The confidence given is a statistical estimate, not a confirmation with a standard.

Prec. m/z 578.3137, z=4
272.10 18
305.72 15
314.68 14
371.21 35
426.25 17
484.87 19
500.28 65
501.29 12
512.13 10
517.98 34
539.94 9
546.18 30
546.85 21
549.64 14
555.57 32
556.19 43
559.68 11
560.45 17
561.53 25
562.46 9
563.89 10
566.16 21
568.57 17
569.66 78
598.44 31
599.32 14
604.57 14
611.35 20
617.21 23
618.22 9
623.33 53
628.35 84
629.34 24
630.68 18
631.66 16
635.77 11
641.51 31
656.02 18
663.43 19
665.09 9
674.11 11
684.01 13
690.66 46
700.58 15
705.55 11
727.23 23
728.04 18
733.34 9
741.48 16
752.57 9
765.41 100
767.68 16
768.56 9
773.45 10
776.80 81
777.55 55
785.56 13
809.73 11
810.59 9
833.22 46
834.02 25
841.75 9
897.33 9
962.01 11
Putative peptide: QLSDQGKLDKLEDVLQEVPR
ID confidence: near certain
Other contenders: none close
Modifications: none; Formula: C99H168N28O35; Calculated monoisotopic mass: 2309.2227 Da; Precursor error: +1.3 ppm; Share of listed intensity explained: 29%; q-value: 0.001; Order not fixed by the main ion series: Q1-L2, S3-D4, Q5-K7, L8-D9, K10-V14, P19-R20
Explained peaks: {"y(2)": 272.10, "y(3)": 371.21, "b(4)-18": 426.25, "y(4)": 500.28, "y(4) iso1": 501.29, "y(5)-17 or b(6)-18": 611.35, "y(16)^3": 623.33, "y(5)": 628.35, "y(11)^2": 663.43, "y(18)^3": 690.66, "y(6)": 741.48, "y(13)^2": 777.55, "b(14)^2": 785.56}

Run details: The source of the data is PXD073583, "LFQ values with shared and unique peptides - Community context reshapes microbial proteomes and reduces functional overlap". Enzymatic digestion was performed using trypsin. The peptide ions were fragmented by CID. Fragment masses are of low resolution, good to about 0.5 m/z.